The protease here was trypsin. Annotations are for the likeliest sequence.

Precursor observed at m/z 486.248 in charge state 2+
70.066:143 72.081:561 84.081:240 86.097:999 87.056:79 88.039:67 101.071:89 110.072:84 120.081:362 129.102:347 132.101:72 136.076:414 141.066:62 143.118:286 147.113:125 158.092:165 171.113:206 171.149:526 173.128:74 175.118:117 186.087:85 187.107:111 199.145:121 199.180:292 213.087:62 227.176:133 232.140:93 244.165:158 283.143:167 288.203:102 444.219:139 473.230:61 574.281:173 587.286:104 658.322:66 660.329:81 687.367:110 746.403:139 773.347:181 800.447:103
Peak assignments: P immonium = 70.066; V immonium = 72.081; K-NH3 immonium = 84.081; D immonium = 88.039; y1-H2O+ = 129.102; y1+ = 147.113; a2+ = 171.149; b2+ = 199.145; y2+ = 244.165; y5+ = 587.286; y6+ = 658.322; y7+ = 773.347
Shortlist: {"VVDAPDMPK": "very strong, 99%"}
Modifications: none
Elemental formula: C42H70N10O14S
Monoisotopic mass: 970.4794 Da
Explained intensity: 35%
Bonds covered: 5 of 8
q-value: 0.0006
Observed mass: 970.481 Da
Residues whose order the peaks leave open: P5-M7